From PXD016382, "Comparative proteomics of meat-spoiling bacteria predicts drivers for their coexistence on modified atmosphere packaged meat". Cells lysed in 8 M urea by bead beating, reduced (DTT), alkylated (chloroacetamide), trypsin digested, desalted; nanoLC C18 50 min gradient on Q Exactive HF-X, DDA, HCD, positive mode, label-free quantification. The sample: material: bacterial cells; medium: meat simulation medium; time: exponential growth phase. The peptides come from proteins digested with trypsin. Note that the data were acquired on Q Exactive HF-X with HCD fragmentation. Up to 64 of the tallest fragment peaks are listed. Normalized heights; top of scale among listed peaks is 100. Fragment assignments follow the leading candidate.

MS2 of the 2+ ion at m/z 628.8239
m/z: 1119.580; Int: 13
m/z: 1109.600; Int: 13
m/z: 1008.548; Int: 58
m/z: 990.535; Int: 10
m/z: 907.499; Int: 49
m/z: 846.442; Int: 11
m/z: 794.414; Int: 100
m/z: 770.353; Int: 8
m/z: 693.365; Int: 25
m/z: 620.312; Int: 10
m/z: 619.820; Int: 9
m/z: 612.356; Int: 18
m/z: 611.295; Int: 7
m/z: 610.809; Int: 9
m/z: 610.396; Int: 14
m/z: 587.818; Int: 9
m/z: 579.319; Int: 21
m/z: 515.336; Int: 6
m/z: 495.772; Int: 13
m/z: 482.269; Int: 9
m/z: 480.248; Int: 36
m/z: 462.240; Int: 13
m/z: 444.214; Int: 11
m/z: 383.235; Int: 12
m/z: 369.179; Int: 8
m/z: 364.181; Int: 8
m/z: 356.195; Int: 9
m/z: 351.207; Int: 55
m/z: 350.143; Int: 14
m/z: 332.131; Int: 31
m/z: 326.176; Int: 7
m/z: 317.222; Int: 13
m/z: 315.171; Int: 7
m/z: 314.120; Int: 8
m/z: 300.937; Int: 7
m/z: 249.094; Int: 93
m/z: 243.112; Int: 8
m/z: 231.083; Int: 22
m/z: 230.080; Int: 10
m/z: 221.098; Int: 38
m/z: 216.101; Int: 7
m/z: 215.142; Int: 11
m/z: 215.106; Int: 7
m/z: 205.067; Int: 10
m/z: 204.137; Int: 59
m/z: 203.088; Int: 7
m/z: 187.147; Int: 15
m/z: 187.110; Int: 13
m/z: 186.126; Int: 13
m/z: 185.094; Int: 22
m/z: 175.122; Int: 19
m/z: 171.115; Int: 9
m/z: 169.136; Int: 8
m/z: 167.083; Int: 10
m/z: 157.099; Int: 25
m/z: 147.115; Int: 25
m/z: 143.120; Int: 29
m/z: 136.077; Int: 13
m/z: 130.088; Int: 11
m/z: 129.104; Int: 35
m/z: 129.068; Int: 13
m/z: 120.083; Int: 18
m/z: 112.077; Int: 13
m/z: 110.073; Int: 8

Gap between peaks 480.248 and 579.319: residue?
They sit 99.071 apart, and that matches valine (V) (residue mass 99.068).

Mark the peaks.
794.414 -> y(7) | 249.094 -> b(2) | 204.137 -> y(2) | 1008.548 -> y(9) | 351.207 -> y(3) | 907.499 -> y(8) | 221.098 -> a(2) | 480.248 -> y(4) | 129.104 -> y(1)-H2O | 332.131 -> b(3)-H2O | 693.365 -> y(6) | 147.115 -> y(1) | 185.094 -> b(2)-CH4SO | 231.083 -> b(2)-H2O | 579.319 -> y(5) | 120.083 -> Imm-F | 187.147 -> int TI-CO | 350.143 -> b(3) | 495.772 -> y(9)-H2O++ | 1109.600 -> y(10) | 186.126 -> y(2)-H2O | 187.110 -> y(2)-NH3 | 462.240 -> y(4)-H2O | 130.088 -> y(1)-NH3 | 215.142 -> int TI | 444.214 -> int TNVE | 990.535 -> y(9)-H2O | 620.312 -> prec-NH3++ | 619.820 -> prec-H2O++ | 315.171 -> int TNV | 216.101 -> int TN

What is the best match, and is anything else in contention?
{"M[+15.9949]TTITNVEFGK": "secure"}

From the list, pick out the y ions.
y1, y2, y3, y4, y5, y6, y7, y8, y9 and y10.

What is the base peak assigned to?
m/z 794.414 is identified as y(7), representing the last 7 residues (TNVEFGK), charge 1+.

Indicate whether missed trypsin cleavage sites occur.
Zero missed sites.